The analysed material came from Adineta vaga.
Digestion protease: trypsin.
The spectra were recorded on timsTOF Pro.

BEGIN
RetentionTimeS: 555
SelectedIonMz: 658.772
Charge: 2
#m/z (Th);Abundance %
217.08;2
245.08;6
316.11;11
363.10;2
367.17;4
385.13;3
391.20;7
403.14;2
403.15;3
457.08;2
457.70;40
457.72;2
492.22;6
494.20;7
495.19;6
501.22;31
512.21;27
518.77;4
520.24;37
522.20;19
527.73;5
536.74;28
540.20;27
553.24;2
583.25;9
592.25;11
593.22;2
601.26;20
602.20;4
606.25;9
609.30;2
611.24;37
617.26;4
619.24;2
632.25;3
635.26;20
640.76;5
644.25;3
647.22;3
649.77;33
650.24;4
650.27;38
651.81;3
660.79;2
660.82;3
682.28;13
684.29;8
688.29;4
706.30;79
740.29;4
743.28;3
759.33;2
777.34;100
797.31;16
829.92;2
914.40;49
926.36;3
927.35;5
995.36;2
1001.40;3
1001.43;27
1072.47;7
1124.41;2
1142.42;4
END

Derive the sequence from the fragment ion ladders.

A neutral mass of 1315.529 Da follows from the precursor at m/z 658.772 with charge 2+.

y ladder as read from the C-terminus, with water plus a proton (19.018) as the base:
y(n) 391.20: +372.18 = a gap, left open
y(n) 520.24: +129.04 = E
y(n) 635.26: +115.02 = D
y(n) 706.30: +71.04 = A
y(n) 777.34: +71.04 = A
y(n) 914.40: +137.06 = H
y(n) 1001.43: +87.03 = S
y(n) 1072.47: +71.04 = A
Delta mass, final y ion to intact peptide (MH+): 244.07 = a gap (could be D + E, in either order)

Take a proton (1.007) as the start and read the b series from the N-terminus:
b2 245.08: +244.07 = a gap (could be D + E, or M(+15.99) + P, in either order)
b3 316.11: +71.03 = A
b4 403.15: +87.04 = S
b5 540.20: +137.05 = H
b6 611.24: +71.04 = A
b7 682.28: +71.04 = A
b8 797.31: +115.03 = D
b9 926.36: +129.05 = E
b11 1142.42: +216.06 = a gap (could be D + T, or E + S, in either order)
Last b -> MH+ - H2O (whole peptide): 156.11 = R

Putting the steps together: [gap 244.07]ASHAADE[gap 216.06]R. This is not a full sequence.

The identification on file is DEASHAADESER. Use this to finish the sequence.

244.07: DE, 244.070 by calculation
216.06: SE, 216.075 by calculation
The whole peptide comes to 1315.528 Da, against 1315.529 measured.

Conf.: 0.99
What each peak is:
- 391.20: y3
- 520.24: y4
- 635.26: y5
- 706.30: y6
- 777.34: y7
- 914.40: y8
- 457.70: y8 2+
- 1001.43: y9
- 501.22: y9 2+
- 1072.47: y10
- 536.74: y10 2+
- 601.26: y11 2+
- 245.08: b2
- 316.11: b3
- 403.15: b4
- 540.20: b5
- 611.24: b6
- 682.28: b7
- 797.31: b8
- 926.36: b9
- 1142.42: b11
- 688.29: y6-H2O
- 759.33: y7-H2O
- 492.22: y9-H2O 2+
- 527.73: y10-H2O 2+
- 592.25: y11-H2O 2+
- 385.13: b4-H2O
- 522.20: b5-H2O
- 995.36: b10-H2O
- 1124.41: b11-H2O
- 512.21: a5
- 583.25: a6
- 649.77: prec-H2O 2+
- 650.27: prec-NH3 2+
- 367.17: internal ASHA